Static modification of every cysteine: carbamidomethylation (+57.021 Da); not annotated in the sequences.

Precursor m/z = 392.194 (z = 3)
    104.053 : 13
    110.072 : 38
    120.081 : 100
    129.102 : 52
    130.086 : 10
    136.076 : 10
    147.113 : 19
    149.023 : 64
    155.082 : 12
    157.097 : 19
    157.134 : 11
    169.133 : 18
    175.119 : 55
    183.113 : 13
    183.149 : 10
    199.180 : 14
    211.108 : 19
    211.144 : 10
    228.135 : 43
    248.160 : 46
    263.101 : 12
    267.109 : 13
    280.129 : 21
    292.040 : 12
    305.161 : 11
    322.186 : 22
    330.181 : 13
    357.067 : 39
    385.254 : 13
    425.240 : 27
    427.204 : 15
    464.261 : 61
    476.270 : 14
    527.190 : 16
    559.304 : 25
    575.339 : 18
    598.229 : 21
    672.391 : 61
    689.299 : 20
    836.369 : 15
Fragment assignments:
* 175.119 = y1 +R
* 322.186 = y2 +F
* 464.261 = y4 +AA
* 527.190 = b4
* 598.229 = b5 +A
* 305.161 = y2-NH3
* 104.053 = M immonium
* 110.072 = H immonium
* 120.081 = F immonium
Top hit: MEHEALAAFR [medium]; else MEHEAIAAFR [very low]
These differ only by I and L, which have the same mass.
Measured neutral mass: 1173.560 Da

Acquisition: The proteins had been digested by trypsin. Spectra from Orbitrap Fusion. Fragment peaks have been charge-reduced to 1+ wherever their charge could be determined.